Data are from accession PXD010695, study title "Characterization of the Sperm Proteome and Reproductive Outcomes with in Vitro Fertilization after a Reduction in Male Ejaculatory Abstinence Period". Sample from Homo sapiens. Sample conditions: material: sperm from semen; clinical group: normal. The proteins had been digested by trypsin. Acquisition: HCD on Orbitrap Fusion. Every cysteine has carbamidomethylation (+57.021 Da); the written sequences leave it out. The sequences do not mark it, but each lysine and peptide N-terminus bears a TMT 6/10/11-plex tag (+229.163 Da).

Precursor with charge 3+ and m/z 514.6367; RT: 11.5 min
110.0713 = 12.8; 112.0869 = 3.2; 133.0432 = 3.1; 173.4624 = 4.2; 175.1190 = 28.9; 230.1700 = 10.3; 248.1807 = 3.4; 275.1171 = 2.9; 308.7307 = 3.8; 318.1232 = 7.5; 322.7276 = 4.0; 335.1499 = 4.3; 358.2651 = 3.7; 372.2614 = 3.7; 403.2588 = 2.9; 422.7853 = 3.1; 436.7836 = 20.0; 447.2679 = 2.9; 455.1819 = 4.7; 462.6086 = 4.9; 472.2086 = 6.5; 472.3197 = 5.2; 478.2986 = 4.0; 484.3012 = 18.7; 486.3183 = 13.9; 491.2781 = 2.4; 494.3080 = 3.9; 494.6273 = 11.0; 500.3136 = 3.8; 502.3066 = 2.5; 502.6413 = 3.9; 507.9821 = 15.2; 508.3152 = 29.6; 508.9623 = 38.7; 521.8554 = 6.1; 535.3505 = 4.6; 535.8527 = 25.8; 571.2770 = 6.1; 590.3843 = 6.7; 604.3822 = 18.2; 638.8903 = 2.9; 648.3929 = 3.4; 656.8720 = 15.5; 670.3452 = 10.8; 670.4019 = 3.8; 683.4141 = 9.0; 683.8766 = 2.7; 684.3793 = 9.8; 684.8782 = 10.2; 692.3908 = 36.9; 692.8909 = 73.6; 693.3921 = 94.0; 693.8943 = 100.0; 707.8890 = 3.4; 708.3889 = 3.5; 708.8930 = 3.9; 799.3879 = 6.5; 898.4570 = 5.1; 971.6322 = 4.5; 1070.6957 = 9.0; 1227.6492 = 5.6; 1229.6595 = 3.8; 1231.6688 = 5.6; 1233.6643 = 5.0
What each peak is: Imm-H (110.0713), Imm-R-NH3 (112.0869), Imm-C(cam) (133.0432), y1 (175.1190), whole tag (230.1700), y2-NH3 (318.1232), b2++ (322.7276), y2 (335.1499), b3++ (372.2614), b4++ (436.7836), y3-NH3 (455.1819), y3 (472.2086), b5++ (486.3183), precursor-NH3+++ (508.9623), b6++ (535.8527), y4 (571.2770), b7++ (604.3822), y5 (670.3452), y6 (799.3879), y7 (898.4570), b5 (971.6322), b6 (1070.6957)
Top hit: GKVEVVHCR (very strong, 99%)
Modified residues: only the fixed ones
Chemical formula: C61[13C]8H118N18[15N]2O17S
Calculated monoisotopic mass: 1540.8914 Da
Error: -2.0 ppm
Explained intensity: 31%
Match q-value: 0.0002